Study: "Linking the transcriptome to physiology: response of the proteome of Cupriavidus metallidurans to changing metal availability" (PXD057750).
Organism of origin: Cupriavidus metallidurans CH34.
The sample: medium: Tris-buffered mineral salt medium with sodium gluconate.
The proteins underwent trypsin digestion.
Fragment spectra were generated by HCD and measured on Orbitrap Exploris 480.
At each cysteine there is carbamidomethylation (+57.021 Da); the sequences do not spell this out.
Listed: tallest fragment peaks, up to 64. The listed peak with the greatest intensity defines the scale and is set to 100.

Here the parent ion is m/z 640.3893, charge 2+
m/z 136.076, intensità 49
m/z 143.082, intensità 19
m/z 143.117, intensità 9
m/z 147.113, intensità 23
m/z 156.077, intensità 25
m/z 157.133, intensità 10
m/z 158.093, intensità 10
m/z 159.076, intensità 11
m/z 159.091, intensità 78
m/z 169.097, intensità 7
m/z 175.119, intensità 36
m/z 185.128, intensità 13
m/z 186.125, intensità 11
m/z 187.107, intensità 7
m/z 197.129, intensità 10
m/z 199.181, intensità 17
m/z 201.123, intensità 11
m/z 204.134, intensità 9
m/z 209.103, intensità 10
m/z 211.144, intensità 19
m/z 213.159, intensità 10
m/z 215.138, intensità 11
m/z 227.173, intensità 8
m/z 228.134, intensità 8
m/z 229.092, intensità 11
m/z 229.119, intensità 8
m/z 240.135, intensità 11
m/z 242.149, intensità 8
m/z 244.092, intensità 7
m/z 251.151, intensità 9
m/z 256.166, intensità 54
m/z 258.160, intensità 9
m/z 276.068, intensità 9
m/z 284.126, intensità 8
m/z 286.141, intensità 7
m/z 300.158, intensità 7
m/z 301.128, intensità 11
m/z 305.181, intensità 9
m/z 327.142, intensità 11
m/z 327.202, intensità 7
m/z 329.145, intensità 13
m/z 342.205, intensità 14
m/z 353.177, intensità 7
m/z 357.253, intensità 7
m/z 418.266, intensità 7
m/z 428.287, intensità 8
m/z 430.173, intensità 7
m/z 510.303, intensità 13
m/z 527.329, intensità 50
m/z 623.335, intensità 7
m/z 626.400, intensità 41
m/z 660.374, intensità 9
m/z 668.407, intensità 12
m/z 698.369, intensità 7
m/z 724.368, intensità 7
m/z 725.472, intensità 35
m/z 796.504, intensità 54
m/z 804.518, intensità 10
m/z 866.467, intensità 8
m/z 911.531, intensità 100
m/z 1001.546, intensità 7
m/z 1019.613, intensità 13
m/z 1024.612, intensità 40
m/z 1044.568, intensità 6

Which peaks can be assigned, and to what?
175.119 → y1 +R
527.329 → y5
626.400 → y6 +V
725.472 → y7 +V
796.504 → y8 +A
911.531 → y9 +D
1024.612 → y10 +I
143.082 → b2 +AA
256.166 → b3 +L
158.093 → y1-17
510.303 → y5-17
157.133 → internal-AL-28
169.097 → internal-PA
185.128 → internal-AL
197.129 → internal-VP
199.181 → internal-LI-28
201.123 → internal-ID-28
227.173 → internal-LI
229.119 → internal-ID
240.135 → internal-PAA
286.141 → internal-DAV
342.205 → internal-LID

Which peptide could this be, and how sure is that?
#1 AALIDAVVPAAIR (prob. 99%)